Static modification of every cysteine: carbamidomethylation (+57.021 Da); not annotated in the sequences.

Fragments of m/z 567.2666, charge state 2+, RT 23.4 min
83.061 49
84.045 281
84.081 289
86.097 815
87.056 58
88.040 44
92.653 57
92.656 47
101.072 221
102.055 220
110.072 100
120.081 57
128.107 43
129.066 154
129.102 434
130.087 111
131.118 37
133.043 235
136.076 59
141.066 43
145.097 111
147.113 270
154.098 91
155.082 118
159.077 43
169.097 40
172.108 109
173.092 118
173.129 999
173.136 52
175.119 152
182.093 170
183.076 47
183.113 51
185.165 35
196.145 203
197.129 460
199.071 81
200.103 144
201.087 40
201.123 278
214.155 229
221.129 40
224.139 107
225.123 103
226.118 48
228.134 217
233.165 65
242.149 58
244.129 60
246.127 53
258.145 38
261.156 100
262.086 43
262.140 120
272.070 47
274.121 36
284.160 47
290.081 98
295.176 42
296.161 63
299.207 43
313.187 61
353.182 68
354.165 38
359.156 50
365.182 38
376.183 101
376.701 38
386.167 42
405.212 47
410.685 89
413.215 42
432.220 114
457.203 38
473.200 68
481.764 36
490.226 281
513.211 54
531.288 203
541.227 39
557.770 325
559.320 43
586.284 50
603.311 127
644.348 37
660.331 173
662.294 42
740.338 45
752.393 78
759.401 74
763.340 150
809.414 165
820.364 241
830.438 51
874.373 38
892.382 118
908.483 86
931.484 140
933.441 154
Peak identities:
y1	147.113
y2	262.140
y3	376.183
y4	490.226
y5	603.311
y6	763.340
y7	892.382
b2	242.149
y1-H2O	129.102
y1-NH3	130.087
y2-H2O	244.129
y3-NH3	359.156
y4-NH3	473.200
y5-NH3	586.284
y7-H2O	874.373
b2-H2O	224.139
b2-NH3	225.123
b3-H2O	353.182
b3-NH3	354.165
b4-H2O	513.211
b6-H2O	740.338
a1	101.072
a2	214.155
internal-LNND	457.203
Imm-E-H2O	84.045
Imm-K-NH3	84.081
Imm-L/I	86.097
Imm-N	87.056
Imm-D	88.040
Imm-E	102.055
Imm-C(cam)	133.043
Best hit: QLECLNNDK
Chance of being right: 99%
Molecular formula: C45H76N14O18S
Calculated monoisotopic mass: 1132.5183 Da
Matched intensity: 40%
Bonds covered: 7 of 8
Protein: Intermediate filament protein ON3-like (LOC115585627, A0A671YCQ4)

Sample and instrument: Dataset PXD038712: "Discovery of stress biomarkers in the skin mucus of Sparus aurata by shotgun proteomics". Taxon: Sparus aurata. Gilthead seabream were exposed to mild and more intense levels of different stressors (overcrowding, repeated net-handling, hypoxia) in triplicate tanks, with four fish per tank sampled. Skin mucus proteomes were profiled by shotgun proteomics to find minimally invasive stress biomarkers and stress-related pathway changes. Proteolysis was carried out with trypsin. The mass spectrometer was Q Exactive.